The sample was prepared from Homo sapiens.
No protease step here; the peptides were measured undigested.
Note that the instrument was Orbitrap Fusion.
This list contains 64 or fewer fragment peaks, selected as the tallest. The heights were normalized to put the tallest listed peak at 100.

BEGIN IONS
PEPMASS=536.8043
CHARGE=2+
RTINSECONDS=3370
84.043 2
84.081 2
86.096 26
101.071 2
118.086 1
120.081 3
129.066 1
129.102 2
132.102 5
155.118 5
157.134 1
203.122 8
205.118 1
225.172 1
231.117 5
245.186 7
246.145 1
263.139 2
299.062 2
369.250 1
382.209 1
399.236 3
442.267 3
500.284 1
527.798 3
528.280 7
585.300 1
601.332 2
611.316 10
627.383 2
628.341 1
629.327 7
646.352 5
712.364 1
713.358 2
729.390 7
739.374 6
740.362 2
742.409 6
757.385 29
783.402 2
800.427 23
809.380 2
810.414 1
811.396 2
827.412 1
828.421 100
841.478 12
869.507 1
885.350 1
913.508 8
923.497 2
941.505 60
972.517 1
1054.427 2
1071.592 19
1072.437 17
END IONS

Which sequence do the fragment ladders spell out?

The precursor sits at m/z 536.8043 with charge 2+, so the neutral mass is 1071.594 Da.

Beginning at a proton (1.007), read the b ions from the N-terminus:
b ion 399.236: +398.229 = an open gap
b ion 528.280: +129.044 = E
b ion 629.327: +101.047 = T
b ion 757.385: +128.058 = Q
b ion 828.421: +71.036 = A
b ion 941.505: +113.084 = L/I
Last b -> MH+ - H2O (whole peptide): 113.09 = L/I

What the steps support is <398.229>ETQALL; they leave the rest open. L stands for leucine or isoleucine, which have the same mass.

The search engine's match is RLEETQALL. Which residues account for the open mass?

RLE weighs 398.228, for the gap of 398.229.
Whole peptide: calculated 1071.592 Da, measured 1071.594.

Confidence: 99%
Peaks accounted for: 828.421 is b7; 941.505 is b8; 757.385 is b6; 86.096 is L/I immonium; 800.427 is a7; 611.316 is b5-H2O; 913.508 is a8; 528.280 is b4; 629.327 is b5; 245.186 is y2; 729.390 is a6; 739.374 is b6-H2O; 132.102 is y1; 527.798 is prec-H2O++; 399.236 is b3; 101.071 is Q immonium; 811.396 is b7-NH3; 740.362 is b6-NH3; 601.332 is a5; 923.497 is b8-H2O; 500.284 is a4; 810.414 is b7-H2O; 382.209 is b3-NH3
Probable second peptide in the scan: VMVDGKPVNL [z=2] - 231.117 is b2; 246.145 is y2; 442.267 is y4; 627.383 is y6; 742.409 is y7; 841.478 is y8; 972.517 is y9